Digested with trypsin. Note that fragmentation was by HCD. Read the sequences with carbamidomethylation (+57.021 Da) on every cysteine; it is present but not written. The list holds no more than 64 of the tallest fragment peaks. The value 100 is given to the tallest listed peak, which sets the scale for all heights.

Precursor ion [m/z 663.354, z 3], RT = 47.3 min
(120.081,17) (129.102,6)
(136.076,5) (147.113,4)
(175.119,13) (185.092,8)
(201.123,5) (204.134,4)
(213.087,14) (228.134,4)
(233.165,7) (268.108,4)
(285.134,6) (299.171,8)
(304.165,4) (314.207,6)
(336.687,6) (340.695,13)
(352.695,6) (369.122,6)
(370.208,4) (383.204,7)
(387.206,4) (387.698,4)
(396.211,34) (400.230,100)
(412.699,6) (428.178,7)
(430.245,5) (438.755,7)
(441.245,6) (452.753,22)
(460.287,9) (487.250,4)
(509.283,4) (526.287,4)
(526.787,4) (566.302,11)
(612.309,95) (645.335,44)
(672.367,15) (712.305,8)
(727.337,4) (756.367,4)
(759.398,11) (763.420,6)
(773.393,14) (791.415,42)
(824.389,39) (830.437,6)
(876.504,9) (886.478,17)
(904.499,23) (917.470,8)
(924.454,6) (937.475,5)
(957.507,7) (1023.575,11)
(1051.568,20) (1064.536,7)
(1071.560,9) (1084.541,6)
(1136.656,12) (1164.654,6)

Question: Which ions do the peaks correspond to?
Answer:
175.12	y1 +R
400.23	y3 +PQ
612.31	y5 +PD
727.34	y6 +D
824.39	y7 +P
412.70	y7²⁺
937.48	y8 +L
1084.54	y9 +F
185.09	b2 +SP
509.28	b5 +RPA
566.30	b6 +G
791.42	b8 +PQ
396.21	b8²⁺
904.50	b9 +L
452.75	b9²⁺
1051.57	b10 +F
526.29	b10²⁺
1164.65	b11 +L
383.20	y3-NH3
387.21	b8-H2O²⁺
387.70	b8-NH3²⁺
763.42	a8
876.50	a9
1023.58	a10
1136.66	a11
213.09	int PD
120.08	F immonium
526.79	b10²⁺ 13C

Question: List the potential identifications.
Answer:
1) SPRPAGPQLFLPDPDPQR (highly likely)
Another precursor seems to contribute: FHPSQDLVFSASPDATIR/3 at m/z 663.33, with b2 285.13, y4 460.29, y6 672.37, b6 712.31, y7 759.40, y8 830.44, y9 917.47, b8 924.45, y10 1064.54